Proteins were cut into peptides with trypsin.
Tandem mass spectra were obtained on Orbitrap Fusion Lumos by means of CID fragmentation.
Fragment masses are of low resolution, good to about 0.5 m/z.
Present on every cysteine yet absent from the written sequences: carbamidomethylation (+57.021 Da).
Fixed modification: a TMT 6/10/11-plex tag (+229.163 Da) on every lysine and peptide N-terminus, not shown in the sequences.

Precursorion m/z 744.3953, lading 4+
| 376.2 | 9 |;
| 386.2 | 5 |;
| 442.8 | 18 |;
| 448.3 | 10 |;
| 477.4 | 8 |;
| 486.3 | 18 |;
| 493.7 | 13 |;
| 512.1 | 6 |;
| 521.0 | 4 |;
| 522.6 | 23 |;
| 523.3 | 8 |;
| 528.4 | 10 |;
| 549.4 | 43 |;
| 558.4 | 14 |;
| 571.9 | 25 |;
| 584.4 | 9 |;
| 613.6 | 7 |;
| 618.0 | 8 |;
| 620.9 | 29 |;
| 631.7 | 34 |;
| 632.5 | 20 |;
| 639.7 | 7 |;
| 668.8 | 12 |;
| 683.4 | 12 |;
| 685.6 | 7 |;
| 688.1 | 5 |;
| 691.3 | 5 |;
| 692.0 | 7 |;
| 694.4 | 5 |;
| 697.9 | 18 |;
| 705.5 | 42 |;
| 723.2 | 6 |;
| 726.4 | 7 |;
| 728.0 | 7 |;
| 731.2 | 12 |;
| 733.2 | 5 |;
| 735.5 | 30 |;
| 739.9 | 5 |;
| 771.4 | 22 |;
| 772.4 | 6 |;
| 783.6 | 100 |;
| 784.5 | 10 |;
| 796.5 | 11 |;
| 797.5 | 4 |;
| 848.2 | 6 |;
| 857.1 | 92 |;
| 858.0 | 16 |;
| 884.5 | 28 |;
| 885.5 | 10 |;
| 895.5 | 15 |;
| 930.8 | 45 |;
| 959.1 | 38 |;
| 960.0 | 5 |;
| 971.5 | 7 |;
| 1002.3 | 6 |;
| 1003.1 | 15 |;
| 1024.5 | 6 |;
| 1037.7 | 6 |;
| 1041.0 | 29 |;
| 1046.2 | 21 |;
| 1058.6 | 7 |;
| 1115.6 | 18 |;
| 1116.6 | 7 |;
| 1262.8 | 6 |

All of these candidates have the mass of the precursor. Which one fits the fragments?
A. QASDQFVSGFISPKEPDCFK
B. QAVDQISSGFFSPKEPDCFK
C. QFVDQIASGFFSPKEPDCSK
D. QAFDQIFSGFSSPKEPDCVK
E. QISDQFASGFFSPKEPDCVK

QAVDQISSGFFSPKEPDCFK, labeled B. Ion types: b and y; matched: 13 for A, 30 for B, 1 for C, 5 for D and 3 for E.

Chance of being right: 99%
Peak assignments:
* 376.2 = y1
* 523.3 = y2
* 683.4 = y3
* 895.5 = y5
* 448.3 = y5²⁺
* 1024.5 = y6
* 783.6 = y9²⁺
* 857.1 = y10²⁺
* 571.9 = y10³⁺
* 930.8 = y11²⁺
* 620.9 = y11³⁺
* 959.1 = y12²⁺
* 668.8 = y13³⁺
* 1046.2 = y14²⁺
* 697.9 = y14³⁺
* 735.5 = y15³⁺
* 528.4 = b3
* 771.4 = b5
* 884.5 = b6
* 971.5 = b7
* 1058.6 = b8
* 1115.6 = b9
* 1262.8 = b10
* 631.7 = b10²⁺
* 705.5 = b11²⁺
* 1041.0 = b15²⁺
* 772.4 = b5 isotope
* 885.5 = b6 isotope
* 1116.6 = b9 isotope